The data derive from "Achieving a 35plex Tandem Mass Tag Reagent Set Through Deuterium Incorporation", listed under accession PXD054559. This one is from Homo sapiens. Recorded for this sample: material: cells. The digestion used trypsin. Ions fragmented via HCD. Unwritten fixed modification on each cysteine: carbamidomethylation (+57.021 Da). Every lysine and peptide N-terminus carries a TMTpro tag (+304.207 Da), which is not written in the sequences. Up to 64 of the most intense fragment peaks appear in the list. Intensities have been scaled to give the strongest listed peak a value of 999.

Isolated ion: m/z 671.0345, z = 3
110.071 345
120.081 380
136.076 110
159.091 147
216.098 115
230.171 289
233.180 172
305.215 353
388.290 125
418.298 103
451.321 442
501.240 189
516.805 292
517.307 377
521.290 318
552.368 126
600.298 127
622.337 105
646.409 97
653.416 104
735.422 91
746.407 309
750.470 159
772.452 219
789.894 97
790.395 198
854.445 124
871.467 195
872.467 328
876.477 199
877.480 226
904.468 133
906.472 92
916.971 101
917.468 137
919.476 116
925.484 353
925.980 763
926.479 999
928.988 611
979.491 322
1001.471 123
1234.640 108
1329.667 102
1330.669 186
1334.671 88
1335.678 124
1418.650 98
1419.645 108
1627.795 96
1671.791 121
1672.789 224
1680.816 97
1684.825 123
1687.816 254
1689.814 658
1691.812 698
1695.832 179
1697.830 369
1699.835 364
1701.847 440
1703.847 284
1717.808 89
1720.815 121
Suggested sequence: TDTLEDLFPTTK with a sodium ion in place of a proton (+21.982 Da) (unlocalised)
P(correct): 0.40
Also possible: something unlisted (confidence 0.60)
Neutral mass: 2010.082 Da
Marked peaks:
- 120.08: immonium F
- 305.22: cleaved tag
- 451.32: y1
- 521.29: b2
- 552.37: y2
- 622.34: b3
- 653.42: y3
- 735.42: b4
- 750.47: y4
- 1001.47: b6